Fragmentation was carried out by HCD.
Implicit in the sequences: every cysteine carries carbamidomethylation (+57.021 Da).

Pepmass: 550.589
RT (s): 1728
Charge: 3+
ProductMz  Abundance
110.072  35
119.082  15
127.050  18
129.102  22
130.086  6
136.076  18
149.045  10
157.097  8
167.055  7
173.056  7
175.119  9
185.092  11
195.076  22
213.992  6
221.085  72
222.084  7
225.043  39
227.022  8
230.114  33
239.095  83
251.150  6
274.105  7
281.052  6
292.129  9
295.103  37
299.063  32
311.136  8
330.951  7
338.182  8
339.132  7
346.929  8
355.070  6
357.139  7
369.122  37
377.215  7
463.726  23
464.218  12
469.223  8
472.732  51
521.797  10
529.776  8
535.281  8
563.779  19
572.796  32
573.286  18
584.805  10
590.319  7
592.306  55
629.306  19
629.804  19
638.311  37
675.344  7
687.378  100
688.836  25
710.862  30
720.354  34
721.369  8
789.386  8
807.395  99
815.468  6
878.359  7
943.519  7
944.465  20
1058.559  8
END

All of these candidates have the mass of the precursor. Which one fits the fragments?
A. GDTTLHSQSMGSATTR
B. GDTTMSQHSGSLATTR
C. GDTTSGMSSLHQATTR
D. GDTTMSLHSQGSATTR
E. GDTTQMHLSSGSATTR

The answer is D. Series b and y, matched ions: 9 for A, 7 for B, 6 for C, 13 for D and 8 for E.

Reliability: 99%
Matched peaks: 110.072 H immonium, 173.056 b2, 175.119 y1, 251.150 int. LH, 274.105 b3, 338.182 int. SLH, 357.139 b4-H2O, 377.215 y3, 463.726 y9-H2O++, 464.218 y9-NH3++, 469.223 int. MSLH, 472.732 y9++, 535.281 y5, 563.779 y11-H2O++, 572.796 y11++, 592.306 y6, 629.306 y12-H2O++, 629.804 y12-NH3++, 638.311 y12++, 688.836 y13++, 720.354 y7, 789.386 y8-H2O, 807.395 y8, 944.465 y9